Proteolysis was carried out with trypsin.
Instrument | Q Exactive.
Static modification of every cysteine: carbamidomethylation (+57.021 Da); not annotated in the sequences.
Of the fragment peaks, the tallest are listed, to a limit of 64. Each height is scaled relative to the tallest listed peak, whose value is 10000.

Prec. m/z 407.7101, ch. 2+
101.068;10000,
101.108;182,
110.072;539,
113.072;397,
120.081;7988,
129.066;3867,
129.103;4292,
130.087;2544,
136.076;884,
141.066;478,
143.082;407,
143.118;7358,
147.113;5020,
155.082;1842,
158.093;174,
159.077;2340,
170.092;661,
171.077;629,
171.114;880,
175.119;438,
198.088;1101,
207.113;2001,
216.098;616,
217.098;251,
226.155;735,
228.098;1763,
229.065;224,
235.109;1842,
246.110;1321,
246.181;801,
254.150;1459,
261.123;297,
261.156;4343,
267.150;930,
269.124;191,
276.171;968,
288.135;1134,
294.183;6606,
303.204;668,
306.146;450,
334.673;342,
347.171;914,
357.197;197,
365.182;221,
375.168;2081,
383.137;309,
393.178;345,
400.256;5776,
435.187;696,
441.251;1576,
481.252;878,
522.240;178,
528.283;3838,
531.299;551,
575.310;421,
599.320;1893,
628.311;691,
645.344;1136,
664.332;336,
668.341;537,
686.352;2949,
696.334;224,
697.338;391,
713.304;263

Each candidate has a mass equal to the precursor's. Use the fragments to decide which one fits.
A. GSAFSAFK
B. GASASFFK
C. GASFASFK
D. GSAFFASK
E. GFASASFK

B: GASASFFK. Matched b and y ion counts: 4 for A, 8 for B, 6 for C, 3 for D and 2 for E.

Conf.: 99%
Fragment assignments:
y1+: 147.113
y2+: 294.183
y3+: 441.251
y4+: 528.283
y5+: 599.320
y6+: 686.352
b2+: 129.066
b3+: 216.098
y1-H2O+: 129.103
y1-NH3+: 130.087
y2-H2O+: 276.171
y6-H2O+: 668.341
y6-H2O++: 334.673
b3-H2O+: 198.088
b4-H2O+: 269.124
SAS-H2O internal: 228.098
SAS internal: 246.110
ASF-H2O internal: 288.135
ASF internal: 306.146
SASF internal: 393.178
immonium K: 101.108
immonium F: 120.081
Probably co-isolated: GLNMPGVK/2 at m/z 408.23, with b2+ 171.114, y2+ 246.181, y3+ 303.204, y4+ 400.256, y5+ 531.299, y6+ 645.344